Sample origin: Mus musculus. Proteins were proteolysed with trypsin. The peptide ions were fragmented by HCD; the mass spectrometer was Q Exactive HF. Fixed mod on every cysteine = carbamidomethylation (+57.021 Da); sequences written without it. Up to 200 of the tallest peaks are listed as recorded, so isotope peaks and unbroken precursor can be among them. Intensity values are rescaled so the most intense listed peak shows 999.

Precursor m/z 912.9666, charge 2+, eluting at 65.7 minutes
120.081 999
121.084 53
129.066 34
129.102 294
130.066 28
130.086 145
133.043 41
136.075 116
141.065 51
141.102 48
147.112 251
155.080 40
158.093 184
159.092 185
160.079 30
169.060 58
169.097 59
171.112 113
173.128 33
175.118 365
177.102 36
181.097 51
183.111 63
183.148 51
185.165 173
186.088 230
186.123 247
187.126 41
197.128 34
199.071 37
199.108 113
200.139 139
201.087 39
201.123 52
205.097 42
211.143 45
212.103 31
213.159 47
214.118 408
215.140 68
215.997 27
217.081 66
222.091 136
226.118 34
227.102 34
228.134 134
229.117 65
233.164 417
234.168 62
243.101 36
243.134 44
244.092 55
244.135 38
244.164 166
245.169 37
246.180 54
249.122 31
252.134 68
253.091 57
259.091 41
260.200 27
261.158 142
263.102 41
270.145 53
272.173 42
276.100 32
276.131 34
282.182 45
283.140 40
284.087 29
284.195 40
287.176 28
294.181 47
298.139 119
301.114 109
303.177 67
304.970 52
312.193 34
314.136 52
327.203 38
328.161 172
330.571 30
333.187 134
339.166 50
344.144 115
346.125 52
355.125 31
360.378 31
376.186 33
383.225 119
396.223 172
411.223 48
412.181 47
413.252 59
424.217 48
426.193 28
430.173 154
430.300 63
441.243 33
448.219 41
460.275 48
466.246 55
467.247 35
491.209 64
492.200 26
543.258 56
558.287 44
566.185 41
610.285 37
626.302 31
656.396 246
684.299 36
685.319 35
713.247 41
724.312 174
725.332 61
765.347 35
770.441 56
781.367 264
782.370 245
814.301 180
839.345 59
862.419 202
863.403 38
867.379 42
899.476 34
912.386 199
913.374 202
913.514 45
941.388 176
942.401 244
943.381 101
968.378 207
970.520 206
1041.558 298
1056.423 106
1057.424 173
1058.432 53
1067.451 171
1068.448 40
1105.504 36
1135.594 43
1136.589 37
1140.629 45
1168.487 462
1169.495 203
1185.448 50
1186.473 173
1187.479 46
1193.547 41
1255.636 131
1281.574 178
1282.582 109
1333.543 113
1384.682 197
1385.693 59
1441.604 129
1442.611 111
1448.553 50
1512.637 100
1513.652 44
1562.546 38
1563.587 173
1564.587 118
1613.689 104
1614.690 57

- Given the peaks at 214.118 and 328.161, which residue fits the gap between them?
  Measured gap 114.043 versus residue mass 114.043: a match to asparagine (N).

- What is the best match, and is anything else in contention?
  GGVNIEDVAAENPEAIVK (confidence 0.99)

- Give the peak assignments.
  y1-H2O (129.102), y1-NH3 (130.086), y1 (147.112), a3 (186.123), a3 isotope (187.126), b3 (214.118), y2 (246.180), b4 (328.161), a5 (413.252), b5-NH3 (424.217), y4 (430.300), b5 (441.243), y6 (656.396), b7 (685.319), y7 (770.441), y8 (899.476), y9 (970.520), y10 (1041.558), y11 (1140.629), y12 (1255.636), y13 (1384.682), y13 isotope (1385.693)